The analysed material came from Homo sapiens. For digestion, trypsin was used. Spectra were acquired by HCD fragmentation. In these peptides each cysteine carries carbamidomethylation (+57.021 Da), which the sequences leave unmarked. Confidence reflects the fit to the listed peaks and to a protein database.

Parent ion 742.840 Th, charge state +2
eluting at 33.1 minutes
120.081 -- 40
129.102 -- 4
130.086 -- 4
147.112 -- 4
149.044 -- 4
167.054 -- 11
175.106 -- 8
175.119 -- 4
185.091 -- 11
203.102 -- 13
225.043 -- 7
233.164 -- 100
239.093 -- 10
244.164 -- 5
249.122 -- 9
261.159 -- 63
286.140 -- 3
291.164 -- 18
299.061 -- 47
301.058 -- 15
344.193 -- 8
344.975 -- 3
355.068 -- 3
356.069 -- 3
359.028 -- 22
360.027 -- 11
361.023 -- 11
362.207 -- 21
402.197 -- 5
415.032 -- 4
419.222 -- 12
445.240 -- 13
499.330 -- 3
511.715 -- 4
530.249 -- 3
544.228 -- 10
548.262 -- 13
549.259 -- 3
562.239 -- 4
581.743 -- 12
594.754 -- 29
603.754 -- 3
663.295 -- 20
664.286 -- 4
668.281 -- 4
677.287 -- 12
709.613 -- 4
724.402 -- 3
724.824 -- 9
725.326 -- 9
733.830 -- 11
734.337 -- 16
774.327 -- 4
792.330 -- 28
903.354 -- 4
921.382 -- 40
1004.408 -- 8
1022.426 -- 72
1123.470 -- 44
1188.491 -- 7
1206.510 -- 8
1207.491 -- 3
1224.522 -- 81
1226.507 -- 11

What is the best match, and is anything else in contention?
- LFTTTEQ[Deamidated]DEQGSK 0.99

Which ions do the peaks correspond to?
120.08 [imm F]; 129.10 [y1-H2O]; 130.09 [y1-NH3]; 147.11 [y1]; 175.11 [int(TT-CO)]; 185.09 [int(TT-H2O)]; 203.10 [int(TT)]; 233.16 [a2]; 249.12 [int(FT)]; 261.16 [b2]; 291.16 [y3]; 344.19 [b3-H2O]; 362.21 [b3]; 402.20 [y4-NH3]; 419.22 [y4]; 445.24 [b4-H2O]; 511.72 [y9++]; 530.25 [y5-H2O]; 548.26 [y5]; 562.24 [y10++]; 603.75 [y11-H2O++]; 663.30 [y6]; 677.29 [y12-H2O++]; 733.83 [parent-H2O++]; 734.34 [parent-NH3++]; 774.33 [y7-H2O]; 792.33 [y7]; 903.35 [y8-H2O]; 921.38 [y8]; 1004.41 [y9-H2O]; 1022.43 [y9]; 1123.47 [y10]; 1206.51 [y11-H2O]; 1207.49 [y11-NH3]; 1224.52 [y11]